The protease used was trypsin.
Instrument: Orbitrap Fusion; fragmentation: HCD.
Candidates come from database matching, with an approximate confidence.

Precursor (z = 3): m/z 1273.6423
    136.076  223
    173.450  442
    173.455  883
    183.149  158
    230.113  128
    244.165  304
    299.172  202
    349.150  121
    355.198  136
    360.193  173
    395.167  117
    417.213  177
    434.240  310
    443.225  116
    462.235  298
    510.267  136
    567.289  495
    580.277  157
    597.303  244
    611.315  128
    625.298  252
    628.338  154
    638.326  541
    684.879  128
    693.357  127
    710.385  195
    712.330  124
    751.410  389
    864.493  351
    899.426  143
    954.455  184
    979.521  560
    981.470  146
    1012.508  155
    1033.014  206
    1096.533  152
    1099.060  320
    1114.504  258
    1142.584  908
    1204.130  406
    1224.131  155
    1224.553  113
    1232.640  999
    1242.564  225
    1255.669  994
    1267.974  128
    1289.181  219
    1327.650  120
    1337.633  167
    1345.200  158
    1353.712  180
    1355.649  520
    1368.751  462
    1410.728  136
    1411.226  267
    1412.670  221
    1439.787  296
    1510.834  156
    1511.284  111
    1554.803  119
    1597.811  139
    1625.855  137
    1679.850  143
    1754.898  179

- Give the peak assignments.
  y2 = 244.165 | y4 = 510.267 | y5 = 567.289 | y6 = 638.326 | y7 = 751.410 | y8 = 864.493 | y9 = 979.521 | y10 = 1142.584 | y11 = 1255.669 | y11 2+ = 628.338 | y12 = 1368.751 | y12 2+ = 684.879 | y13 = 1439.787 | y14 = 1510.834 | y15 = 1625.855 | y16 = 1754.898 | y20 2+ = 1099.060 | y22 2+ = 1204.130 | y23 2+ = 1232.640 | y24 2+ = 1289.181 | y26 2+ = 1410.728 | y30 2+ = 1597.811 | b5 = 462.235 | b6 = 625.298 | b7 = 712.330 | b11 = 1114.504 | b12 = 1242.564 | b13 = 1355.649 | b14 = 1412.670 | y3-H2O = 355.198 | y23-NH3 2+ = 1224.131 | b10-H2O = 981.470 | b12-H2O = 1224.553 | b13-H2O = 1337.633 | a5 = 434.240 | a6 = 597.303 | a13 = 1327.650 | prec-NH3 3+ = 1267.974 | int(TQ) = 230.113 | int(QIG) = 299.172 | int(AGHE) = 395.167 | int(TQNV) = 443.225 | Y immonium = 136.076 | y26 2+ 13C = 1411.226

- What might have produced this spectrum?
  YGLGAYSSSLDQIGPITQNVEDAAILYDIIAGHEPK
Match confidence: 99%

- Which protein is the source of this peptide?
  Glutamyl-tRNA(Gln) amidotransferase subunit A (gatA, A0A2D3WJP9, Sulfurospirillum cavolei), residues 178 to 213 (not unique: other genes encoding it, 1).

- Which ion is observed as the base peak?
  The m/z 1232.640 peak is y23 2+, meaning the last 23 residues (GPITQNVEDAAILYDIIAGHEPK), charge 2+.

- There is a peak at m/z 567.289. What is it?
  That's y5 at m/z 567.289, in other words the last 5 residues (GHEPK), charge 1+.

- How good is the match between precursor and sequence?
  Referenced to the computed m/z of 1273.6423, the error is 0.0 ppm.